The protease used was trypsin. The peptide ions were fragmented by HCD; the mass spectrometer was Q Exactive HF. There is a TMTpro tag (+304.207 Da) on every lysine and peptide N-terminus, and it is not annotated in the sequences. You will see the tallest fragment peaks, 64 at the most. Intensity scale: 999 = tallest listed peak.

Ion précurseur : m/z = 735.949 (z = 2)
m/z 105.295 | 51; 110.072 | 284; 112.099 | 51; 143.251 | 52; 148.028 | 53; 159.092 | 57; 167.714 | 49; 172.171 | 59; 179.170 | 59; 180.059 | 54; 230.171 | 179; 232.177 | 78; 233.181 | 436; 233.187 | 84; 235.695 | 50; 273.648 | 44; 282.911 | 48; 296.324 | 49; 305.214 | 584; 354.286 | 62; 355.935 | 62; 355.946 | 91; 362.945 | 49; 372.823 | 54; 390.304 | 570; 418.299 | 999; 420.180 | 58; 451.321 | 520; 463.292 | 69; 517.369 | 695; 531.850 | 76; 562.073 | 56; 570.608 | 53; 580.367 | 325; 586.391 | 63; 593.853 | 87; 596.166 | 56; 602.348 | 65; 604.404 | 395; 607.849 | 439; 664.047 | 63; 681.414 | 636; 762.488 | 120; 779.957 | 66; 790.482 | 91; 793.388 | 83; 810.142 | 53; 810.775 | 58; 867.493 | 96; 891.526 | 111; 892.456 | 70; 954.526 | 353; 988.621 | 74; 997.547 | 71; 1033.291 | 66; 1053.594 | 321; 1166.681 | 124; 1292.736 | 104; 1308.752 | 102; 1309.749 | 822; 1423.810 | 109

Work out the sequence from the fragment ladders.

The uncharged mass of the precursor at m/z 735.949 (2+) is 1469.883 Da.

y ions in order from the C-terminus, measured from water plus a proton (19.018):
y1 451.321: +432.303 = K(+304.21)
y2 580.367: +129.046 = E
y3 681.414: +101.047 = T
y4 867.493: +186.079 = W
y5 954.526: +87.033 = S
y6 1053.594: +99.068 = V
Remaining mass between the last y ion and MH+: 417.30 = L/I with the terminal +304.21

Starting from a proton (1.007), the b series reads from the N-terminus:
b1 418.299: +417.292 = L/I with the terminal +304.21
b2 517.369: +99.070 = V
b3 604.404: +87.035 = S
b4 790.482: +186.078 = W
b5 891.526: +101.044 = T
Difference between MH+ less water and the last b ion: 561.35 = maybe E + K(+304.21); order not shown

The matching sequence is IVSWTEK, which has a calculated mass of 1469.874 Da. Telling L from I takes more than these masses.

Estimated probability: 0.99
Fragment assignments:
451.321	y1 +K
580.367	y2 +E
681.414	y3 +T
867.493	y4 +W
954.526	y5 +S
1053.594	y6 +V
418.299	b1 +I
517.369	b2 +V
604.404	b3 +S
790.482	b4 +W
891.526	b5 +T
586.391	b3-H2O
390.304	a1
762.488	a4
159.092	imm(W)
305.214	intact tag